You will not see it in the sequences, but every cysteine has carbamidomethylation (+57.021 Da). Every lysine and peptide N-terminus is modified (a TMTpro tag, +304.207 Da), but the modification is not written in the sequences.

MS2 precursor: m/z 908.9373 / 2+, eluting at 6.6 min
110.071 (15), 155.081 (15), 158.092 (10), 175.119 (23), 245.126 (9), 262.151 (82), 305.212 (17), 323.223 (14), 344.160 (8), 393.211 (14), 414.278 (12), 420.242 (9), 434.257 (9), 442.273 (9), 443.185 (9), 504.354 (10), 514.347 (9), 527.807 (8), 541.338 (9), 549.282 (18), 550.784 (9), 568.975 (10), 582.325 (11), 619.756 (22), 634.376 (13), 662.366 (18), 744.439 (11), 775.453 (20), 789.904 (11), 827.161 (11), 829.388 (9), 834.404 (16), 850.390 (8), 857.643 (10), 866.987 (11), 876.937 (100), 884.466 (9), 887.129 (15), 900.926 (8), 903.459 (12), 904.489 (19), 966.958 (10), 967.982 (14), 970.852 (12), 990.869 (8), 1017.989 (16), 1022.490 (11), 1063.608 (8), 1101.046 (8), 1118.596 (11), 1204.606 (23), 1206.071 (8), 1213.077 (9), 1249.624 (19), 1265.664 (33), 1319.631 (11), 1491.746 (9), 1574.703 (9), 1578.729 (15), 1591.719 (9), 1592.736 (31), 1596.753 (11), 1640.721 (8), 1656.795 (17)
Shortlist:
1. EDILENQFM[Oxidation]DSR | near certain
Modified residues: oxidation on M9 | Elemental formula: C70[13C]7H122N18[15N]2O28S | Theoretical neutral mass: 1815.8634 Da | Error: -1.8 ppm | Backbone bonds with an ion: 7 of 11 | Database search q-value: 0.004 | Protein: Glutathione S-transferase Mu 2 (GSTM2, P28161) | Residues the ladder does not order: N6-D10
Marked peaks:
110.071 15 n/a
155.081 15 n/a
158.092 10 y1-NH3
175.119 23 y1
245.126 9 y2-NH3
262.151 82 y2
305.212 17 intact tag
323.223 14 n/a
344.160 8 n/a
393.211 14 n/a
414.278 12 n/a
420.242 9 n/a
434.257 9 b1
442.273 9 n/a
443.185 9 n/a
504.354 10 n/a
514.347 9 n/a
527.807 8 n/a
541.338 9 n/a
549.282 18 b2
550.784 9 n/a
568.975 10 n/a
582.325 11 n/a
619.756 22 n/a
634.376 13 a3
662.366 18 b3
744.439 11 n/a
775.453 20 b4
789.904 11 n/a
827.161 11 n/a
829.388 9 n/a
834.404 16 n/a
850.390 8 n/a
857.643 10 n/a
866.987 11 n/a
876.937 100 parent-CH4SO^2
884.466 9 n/a
887.129 15 n/a
900.926 8 n/a
903.459 12 n/a
904.489 19 b5
966.958 10 n/a
967.982 14 n/a
970.852 12 n/a
990.869 8 n/a
1017.989 16 n/a
1022.490 11 n/a
1063.608 8 n/a
1101.046 8 n/a
1118.596 11 n/a
1204.606 23 n/a
1206.071 8 n/a
1213.077 9 n/a
1249.624 19 n/a
1265.664 33 n/a
1319.631 11 n/a
1491.746 9 n/a
1574.703 9 n/a
1578.729 15 n/a
1591.719 9 n/a
1592.736 31 n/a
1596.753 11 n/a
1640.721 8 n/a
1656.795 17 n/a

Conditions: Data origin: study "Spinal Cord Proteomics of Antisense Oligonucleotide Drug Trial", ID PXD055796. Sample origin: Homo sapiens. Sample details: run type: fraction series; material: spinal cord tissue; extract: high-pH reversed-phase peptide fraction; fraction: 43. The proteins had been digested by trypsin. Mass spectrometer Orbitrap Astral, fragmentation HCD.